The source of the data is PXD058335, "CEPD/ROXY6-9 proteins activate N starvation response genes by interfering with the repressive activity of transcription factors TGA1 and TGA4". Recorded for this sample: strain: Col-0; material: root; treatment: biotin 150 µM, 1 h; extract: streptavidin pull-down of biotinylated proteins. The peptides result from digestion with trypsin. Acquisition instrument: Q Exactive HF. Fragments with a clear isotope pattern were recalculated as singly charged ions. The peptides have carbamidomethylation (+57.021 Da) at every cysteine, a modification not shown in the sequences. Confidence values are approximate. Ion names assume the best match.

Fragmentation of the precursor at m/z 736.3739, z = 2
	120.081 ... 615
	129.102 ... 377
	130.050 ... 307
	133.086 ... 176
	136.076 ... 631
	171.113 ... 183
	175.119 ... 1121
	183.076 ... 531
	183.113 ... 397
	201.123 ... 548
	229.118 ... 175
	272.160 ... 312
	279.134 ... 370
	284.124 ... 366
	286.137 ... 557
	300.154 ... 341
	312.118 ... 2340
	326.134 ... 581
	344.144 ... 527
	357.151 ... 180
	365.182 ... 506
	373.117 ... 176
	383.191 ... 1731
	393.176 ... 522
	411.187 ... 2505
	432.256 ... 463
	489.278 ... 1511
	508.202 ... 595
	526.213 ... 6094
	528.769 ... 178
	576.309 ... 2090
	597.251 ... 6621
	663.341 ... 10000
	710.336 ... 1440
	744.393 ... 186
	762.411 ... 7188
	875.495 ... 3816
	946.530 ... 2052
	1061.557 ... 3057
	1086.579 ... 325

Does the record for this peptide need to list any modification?
The answer is yes: cyclisation to pyroglutamate on the N-terminus.

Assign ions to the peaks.
y1 +R	175.119
y4 +GSI	432.256
y5 +G	489.278
y6 +S	576.309
y7 +S	663.341
y8 +V	762.411
y9 +L	875.495
y10 +A	946.530
y11 +D	1061.557
b2 +[-17.0265]-QA	183.076
b3 +E	312.118
b4 +V	411.187
b5 +D	526.213
b6 +A	597.251
b7 +L	710.336
y8-H2O	744.393
b4-H2O	393.176
b5-H2O	508.202
a3	284.124
a4	383.191
int SI-H2O	183.113
int SI	201.123
int EV	229.118
int VDA	286.137
int AEV	300.154
int EVD-H2O	326.134
int EVD	344.144

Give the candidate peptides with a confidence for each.
[-17.0265]-QAEVDALVSSGGSIR
Estimated probability: 0.99
Not ruled out: none close

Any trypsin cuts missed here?
Count: 0.

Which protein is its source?
Retinal-binding protein (TOPTELOMERE.1, F4K7W6), residues 166 to 180; number of other genes with the same peptide: 3.

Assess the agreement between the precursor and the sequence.
The calculated m/z is 736.3730, so the error is +1.2 ppm.

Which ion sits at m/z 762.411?
The peak at m/z 762.411 is y8: the last 8 residues (VSSGGSIR), charge 1+.